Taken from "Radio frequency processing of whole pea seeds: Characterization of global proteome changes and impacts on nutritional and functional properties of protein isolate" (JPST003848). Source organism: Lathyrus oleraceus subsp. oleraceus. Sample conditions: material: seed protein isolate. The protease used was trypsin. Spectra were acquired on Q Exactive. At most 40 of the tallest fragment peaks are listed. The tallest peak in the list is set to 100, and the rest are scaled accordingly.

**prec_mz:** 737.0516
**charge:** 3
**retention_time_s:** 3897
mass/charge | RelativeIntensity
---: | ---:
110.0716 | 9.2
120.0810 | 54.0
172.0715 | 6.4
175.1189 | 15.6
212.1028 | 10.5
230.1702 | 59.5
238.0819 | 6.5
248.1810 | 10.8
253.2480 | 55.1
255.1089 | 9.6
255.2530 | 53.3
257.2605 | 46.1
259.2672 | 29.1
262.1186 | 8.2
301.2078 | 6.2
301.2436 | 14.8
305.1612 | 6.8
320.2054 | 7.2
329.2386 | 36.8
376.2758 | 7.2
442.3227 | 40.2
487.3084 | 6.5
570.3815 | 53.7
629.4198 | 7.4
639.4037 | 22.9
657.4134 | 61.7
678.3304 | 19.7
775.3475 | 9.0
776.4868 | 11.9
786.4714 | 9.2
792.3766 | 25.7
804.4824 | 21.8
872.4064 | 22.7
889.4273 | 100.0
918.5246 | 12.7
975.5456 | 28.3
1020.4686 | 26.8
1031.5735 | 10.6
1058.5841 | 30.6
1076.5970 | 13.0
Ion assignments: y1 at 175.1189, y6 at 678.3304, y7 at 792.3766, y8 at 889.4273, y9 at 1020.4686, b1 at 329.2386, b2 at 442.3227, b3 at 570.3815, b4 at 657.4134, b5 at 804.4824, b6 at 918.5246, b7 at 975.5456, b8 at 1076.5970, y2-17 at 305.1612, y7-17 at 775.3475, y8-17 at 872.4064, b4-18 at 639.4037, b5-18 at 786.4714, b8-18 at 1058.5841, a1 at 301.2436, a4 at 629.4198, a5 at 776.4868, internal NG at 172.0715, internal PN at 212.1028, internal FN at 262.1186, immonium F at 120.0810, tag ion at 230.1702
Top candidate: (+229.16)-VLQSFNGTIMPNGGQNFR [0.99]
Modifications: a TMT 6/10/11-plex tag on the N-terminus
Error: +0.8 ppm
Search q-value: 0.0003
Protein: Polyadenylate-binding protein rbp45 (KIW84_040192, A0A9D4X9B6)
Taxon: Pisum sativum
Stretches of unproven order: G13-F17